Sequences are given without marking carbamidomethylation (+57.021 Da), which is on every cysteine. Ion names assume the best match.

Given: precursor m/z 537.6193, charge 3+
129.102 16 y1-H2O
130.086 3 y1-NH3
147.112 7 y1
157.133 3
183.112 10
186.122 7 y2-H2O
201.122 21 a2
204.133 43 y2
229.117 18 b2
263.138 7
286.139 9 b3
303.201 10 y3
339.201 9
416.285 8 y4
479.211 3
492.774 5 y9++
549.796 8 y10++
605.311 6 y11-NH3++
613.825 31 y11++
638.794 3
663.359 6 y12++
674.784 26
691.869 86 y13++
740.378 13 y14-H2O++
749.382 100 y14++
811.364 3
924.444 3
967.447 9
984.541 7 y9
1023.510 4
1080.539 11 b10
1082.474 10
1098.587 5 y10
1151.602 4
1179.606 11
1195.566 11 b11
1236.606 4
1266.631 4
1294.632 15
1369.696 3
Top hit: LDGVQNPRAEDLVGK, 99%
Mods: none; Molecular formula: C68H115N21O24; Protein match: Complement C3 (C3, P01024); Residues: 308-322; Organism: Homo sapiens; Stretches of unproven order: P7-E10

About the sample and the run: This one is from Homo sapiens. The peptide ions were fragmented by HCD.